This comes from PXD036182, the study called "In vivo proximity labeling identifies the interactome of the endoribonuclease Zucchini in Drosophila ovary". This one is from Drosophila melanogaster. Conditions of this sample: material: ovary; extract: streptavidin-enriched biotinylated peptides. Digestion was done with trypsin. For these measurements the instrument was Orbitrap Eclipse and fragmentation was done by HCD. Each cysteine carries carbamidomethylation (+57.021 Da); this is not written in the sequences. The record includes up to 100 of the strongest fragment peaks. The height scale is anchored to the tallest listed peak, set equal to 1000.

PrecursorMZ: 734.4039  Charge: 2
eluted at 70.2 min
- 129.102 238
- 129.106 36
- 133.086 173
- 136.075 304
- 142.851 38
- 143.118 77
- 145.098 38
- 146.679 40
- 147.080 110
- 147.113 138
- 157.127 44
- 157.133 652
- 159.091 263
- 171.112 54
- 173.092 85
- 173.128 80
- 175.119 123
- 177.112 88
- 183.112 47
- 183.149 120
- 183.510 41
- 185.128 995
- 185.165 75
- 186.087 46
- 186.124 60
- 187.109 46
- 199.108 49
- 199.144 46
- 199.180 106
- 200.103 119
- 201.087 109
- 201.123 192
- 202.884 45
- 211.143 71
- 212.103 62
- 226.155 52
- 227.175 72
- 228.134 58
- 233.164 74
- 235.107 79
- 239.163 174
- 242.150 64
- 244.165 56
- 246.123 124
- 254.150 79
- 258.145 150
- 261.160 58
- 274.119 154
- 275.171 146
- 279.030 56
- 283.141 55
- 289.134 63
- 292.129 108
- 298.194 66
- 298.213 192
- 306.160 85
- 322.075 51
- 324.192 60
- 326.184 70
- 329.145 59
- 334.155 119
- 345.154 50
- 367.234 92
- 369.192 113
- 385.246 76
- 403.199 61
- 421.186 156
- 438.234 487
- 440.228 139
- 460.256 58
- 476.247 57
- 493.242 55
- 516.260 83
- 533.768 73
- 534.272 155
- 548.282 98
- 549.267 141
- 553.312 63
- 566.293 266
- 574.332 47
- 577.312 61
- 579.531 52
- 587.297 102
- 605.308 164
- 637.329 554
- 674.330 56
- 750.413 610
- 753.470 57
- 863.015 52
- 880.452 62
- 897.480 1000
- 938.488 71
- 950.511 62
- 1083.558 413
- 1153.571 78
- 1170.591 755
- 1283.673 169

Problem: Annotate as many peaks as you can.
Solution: 129.10 (y1-H2O), 136.08 (immonium Y), 147.11 (y1), 157.13 (a2), 159.09 (immonium W), 173.13 (LS-CO internal), 183.11 (LS-H2O internal), 185.13 (b2), 199.18 (LL-CO internal), 200.10 (AQ internal), 201.12 (LS internal), 227.18 (LL internal), 233.16 (FL-CO internal), 246.12 (SW-CO internal), 258.15 (y2-NH3), 261.16 (FL internal), 274.12 (SW internal), 275.17 (y2), 292.13 (QY internal), 298.21 (b3), 306.16 (WF-CO internal), 334.16 (WF internal), 367.23 (b4-H2O), 385.25 (b4), 421.19 (SWF internal), 438.23 (y3), 460.26 (FLAQ internal), 476.25 (LAQY internal), 533.77 (y8-NH3²⁺), 534.27 (LSWF internal), 548.28 (y4-H2O), 549.27 (y4-NH3), 553.31 (b5-H2O), 566.29 (y4), 637.33 (y5), 750.41 (y6), 880.45 (y7-NH3), 897.48 (y7), 1083.56 (y8), 1153.57 (y9-NH3), 1170.59 (y9), 1283.67 (y10)

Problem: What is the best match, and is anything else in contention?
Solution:
1) ALLSWFLAQYQK: 0.99

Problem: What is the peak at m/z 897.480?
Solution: The identity of the m/z 897.480 peak is y7: the last 7 residues (FLAQYQK), charge 1+.

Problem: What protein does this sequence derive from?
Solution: DNA polymerase alpha catalytic subunit (PolA1, P26019), residues 642 to 653.

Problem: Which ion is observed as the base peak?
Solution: mz=897.480; ion=y7; description=the last 7 residues (FLAQYQK), charge 1+